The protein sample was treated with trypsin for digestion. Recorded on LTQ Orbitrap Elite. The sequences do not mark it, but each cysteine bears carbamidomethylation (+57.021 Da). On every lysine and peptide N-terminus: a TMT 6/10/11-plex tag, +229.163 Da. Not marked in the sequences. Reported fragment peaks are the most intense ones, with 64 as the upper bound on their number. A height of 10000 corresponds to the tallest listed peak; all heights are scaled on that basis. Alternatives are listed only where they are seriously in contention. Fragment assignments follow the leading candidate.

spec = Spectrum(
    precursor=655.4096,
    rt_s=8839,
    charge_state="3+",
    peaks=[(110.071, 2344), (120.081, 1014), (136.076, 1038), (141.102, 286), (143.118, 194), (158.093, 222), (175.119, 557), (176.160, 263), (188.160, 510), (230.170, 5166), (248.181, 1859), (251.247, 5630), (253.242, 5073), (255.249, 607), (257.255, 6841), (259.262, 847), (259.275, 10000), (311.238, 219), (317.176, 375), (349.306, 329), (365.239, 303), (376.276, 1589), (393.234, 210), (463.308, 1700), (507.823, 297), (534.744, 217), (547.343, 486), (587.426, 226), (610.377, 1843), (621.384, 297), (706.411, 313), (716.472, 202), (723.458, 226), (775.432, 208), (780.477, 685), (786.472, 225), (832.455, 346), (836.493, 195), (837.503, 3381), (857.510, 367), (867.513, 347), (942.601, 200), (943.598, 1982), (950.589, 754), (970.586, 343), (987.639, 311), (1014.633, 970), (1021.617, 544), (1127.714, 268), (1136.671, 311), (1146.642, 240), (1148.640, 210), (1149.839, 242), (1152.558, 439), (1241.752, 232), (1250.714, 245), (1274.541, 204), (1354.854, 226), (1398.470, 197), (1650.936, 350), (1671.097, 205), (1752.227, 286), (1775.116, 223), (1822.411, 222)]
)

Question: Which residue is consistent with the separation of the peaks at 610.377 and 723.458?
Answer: The difference is 113.081, which corresponds to leucine or isoleucine (L/I), residue mass 113.084.

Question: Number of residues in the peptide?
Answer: Residue count: 12.

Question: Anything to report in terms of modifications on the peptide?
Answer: No, there is none to report.

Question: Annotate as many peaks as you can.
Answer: 376.276 = y_1 +K, 463.308 = y_2 +S, 610.377 = y_3 +F, 723.458 = y_4 +L, 780.477 = y_5 +G, 837.503 = y_6 +G, 950.589 = y_7 +I, 1021.617 = y_8 +A, 587.426 = b_1 +K, 716.472 = b_2 +E, 943.598 = b_4 +LN, 1014.633 = b_5 +A, 507.823 = b_5++, 1127.714 = b_6 +I, 1241.752 = b_8 +GG, 621.384 = b_8++, 1354.854 = b_9 +L, 786.472 = b_11-NH3++, 120.081 = F immonium, 230.170 = tag ion

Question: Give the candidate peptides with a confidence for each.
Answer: KELNAIGGLFSK, probability 99%

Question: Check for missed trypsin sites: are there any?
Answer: The sequence shows 1: after K1.

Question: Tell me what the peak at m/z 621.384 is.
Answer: Assignment for m/z 621.384: b_8++, i.e. the first 8 residues (KELNAIGG), charge 2+.

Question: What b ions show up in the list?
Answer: b1, b2, b4, b5, b6, b8 and b9.

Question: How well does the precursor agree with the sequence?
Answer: The deviation from the calculated m/z of 655.4098 is -0.3 ppm.